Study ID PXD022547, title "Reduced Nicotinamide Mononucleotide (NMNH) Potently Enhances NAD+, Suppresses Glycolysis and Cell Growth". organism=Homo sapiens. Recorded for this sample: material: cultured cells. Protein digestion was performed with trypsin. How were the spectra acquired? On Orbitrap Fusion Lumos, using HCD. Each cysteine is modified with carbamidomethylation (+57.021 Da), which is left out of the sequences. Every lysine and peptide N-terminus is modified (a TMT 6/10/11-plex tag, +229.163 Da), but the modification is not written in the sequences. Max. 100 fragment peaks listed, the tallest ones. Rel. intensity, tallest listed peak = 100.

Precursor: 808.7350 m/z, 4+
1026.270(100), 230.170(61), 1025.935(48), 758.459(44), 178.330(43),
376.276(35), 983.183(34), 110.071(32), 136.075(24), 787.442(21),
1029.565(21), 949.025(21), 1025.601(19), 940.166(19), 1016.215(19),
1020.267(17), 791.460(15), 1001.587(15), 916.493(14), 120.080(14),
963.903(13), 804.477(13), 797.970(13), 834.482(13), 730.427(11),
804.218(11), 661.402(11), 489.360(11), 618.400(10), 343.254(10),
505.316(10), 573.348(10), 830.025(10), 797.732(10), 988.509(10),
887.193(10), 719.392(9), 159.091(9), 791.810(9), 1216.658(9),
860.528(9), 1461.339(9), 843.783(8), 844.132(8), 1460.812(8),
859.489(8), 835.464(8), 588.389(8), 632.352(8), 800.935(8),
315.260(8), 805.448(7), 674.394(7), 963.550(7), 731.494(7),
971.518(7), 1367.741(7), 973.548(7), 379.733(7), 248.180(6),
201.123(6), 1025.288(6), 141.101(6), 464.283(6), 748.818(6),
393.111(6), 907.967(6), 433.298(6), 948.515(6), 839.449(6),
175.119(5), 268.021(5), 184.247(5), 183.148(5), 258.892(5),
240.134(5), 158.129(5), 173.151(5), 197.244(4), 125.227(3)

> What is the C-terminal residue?
Residue: lysine (K).

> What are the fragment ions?
376.276 y_1 | 505.316 y_2 | 618.400 y_3 | 731.494 y_4 | 860.528 y_5 | 830.025 y_10²⁺ | 748.818 y_13³⁺ | 791.810 y_14³⁺ | 887.193 y_17³⁺ | 963.903 y_19³⁺ | 343.254 b_1 | 573.348 b_3 | 674.394 b_4 | 859.489 b_6 | 988.509 b_7 | 787.442 b_10²⁺ | 758.459 b_14³⁺ | 791.460 b_15³⁺ | 834.482 b_16³⁺ | 835.464 b_11-NH3²⁺ | 315.260 a_1 | 804.218 prec-H2O⁴⁺ | 804.477 prec-NH3⁴⁺ | 230.170 tag ion

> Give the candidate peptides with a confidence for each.
LTETQGELKDLTQKVELLEK (prob. 99%)

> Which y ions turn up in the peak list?
y1, y2, y3, y4, y5, y10, y13, y14, y17 and y19.

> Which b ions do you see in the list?
b1, b3, b4, b6, b7, b10, b14, b15 and b16.